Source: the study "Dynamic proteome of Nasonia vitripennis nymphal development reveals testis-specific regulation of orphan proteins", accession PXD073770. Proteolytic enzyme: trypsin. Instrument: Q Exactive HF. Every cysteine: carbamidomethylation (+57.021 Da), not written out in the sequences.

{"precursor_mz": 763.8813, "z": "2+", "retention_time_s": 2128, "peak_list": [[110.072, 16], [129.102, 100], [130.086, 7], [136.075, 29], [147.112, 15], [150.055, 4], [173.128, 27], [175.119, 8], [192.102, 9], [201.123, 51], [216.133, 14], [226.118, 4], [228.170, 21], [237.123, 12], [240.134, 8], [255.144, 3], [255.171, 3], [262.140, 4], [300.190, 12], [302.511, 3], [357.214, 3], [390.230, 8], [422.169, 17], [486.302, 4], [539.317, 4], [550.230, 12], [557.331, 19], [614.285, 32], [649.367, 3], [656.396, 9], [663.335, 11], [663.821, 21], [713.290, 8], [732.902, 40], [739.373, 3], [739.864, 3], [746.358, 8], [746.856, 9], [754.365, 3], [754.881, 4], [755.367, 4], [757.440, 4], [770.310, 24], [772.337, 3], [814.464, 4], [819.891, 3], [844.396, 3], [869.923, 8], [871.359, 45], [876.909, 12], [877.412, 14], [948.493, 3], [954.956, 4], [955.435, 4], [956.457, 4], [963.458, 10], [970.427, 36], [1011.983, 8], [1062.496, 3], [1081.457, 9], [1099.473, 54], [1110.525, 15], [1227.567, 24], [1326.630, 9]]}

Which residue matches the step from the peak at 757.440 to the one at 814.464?
Measured gap 57.024 versus residue mass 57.021: a match to glycine (G).

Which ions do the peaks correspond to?
y1 +K at 147.112; y2 +D at 262.140; y3 +C at 422.169; y4 +Q at 550.230; y5 +Y at 713.290; y6 +G at 770.310; y7 +T at 871.359; y8 +V at 970.427; y9 +E at 1099.473; y10 +K at 1227.567; y10 2+ at 614.285; y11 +V at 1326.630; y11 2+ at 663.821; b2 +SL at 201.123; b3 +V at 300.190; b5 +KE at 557.331; b6 +V at 656.396; b7 +T at 757.440; b8 +G at 814.464; y1-H2O at 129.102; y1-NH3 at 130.086; y9-H2O at 1081.457; b5-H2O at 539.317; a2 at 173.128; precursor-NH3 2+ at 755.367; int VK at 228.170; int VKE at 357.214; Y immonium at 136.075

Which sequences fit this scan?
SLVKEVTGYQCDK (0.99)

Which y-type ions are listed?
y1, y2, y3, y4, y5, y6, y7, y8, y9, y10 and y11.

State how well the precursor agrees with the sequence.
The calculated m/z equals 763.8796; accordingly, the error equals +2.2 ppm.

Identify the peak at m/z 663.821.
The ion y11 2+ accounts for m/z 663.821: the last 11 residues (VKEVTGYQCDK), charge 2+.

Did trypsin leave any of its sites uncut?
1 missed: after K4.